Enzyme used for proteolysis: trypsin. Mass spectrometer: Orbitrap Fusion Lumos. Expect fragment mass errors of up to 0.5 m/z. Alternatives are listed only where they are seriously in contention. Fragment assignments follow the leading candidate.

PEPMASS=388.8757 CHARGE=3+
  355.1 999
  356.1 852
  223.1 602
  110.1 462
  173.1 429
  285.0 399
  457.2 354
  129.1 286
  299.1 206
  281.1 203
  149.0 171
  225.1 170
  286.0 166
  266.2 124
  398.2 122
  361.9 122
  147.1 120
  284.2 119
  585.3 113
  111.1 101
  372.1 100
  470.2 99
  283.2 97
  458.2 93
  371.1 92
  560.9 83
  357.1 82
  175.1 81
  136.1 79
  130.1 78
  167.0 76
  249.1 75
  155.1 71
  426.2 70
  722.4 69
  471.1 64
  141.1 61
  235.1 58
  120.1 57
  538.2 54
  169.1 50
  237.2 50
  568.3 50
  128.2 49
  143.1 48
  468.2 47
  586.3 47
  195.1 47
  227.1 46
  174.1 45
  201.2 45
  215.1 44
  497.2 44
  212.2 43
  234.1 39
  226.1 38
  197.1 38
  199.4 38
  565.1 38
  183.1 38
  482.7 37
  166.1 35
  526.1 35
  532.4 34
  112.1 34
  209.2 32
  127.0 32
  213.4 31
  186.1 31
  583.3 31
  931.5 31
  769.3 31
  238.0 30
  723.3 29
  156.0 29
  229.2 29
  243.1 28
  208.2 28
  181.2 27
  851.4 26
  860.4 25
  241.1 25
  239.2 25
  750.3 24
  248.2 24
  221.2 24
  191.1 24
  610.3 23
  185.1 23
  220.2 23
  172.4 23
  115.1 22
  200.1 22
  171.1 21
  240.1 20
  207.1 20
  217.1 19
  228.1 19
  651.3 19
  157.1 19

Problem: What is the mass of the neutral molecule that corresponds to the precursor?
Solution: 1163.605 Da, found by subtracting 1.00728 from the m/z and multiplying the difference by 3.

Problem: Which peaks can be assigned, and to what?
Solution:
110.1  imm. H
173.1  a2
175.1  y1
201.2  b2
355.1  b6^2
361.9  y6^2
457.2  y4
458.2  y4 isotope
585.3  y5
586.3  y5 isotope
722.4  y6
723.3  y6 isotope
851.4  y7

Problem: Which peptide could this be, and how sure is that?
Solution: TVLEHQPGQR
Conf.: 0.99

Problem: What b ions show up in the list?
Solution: b2 and b6.

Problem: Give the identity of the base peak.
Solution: The identity of the m/z 355.1 peak is b6^2: the first 6 residues (TVLEHQ), charge 2+.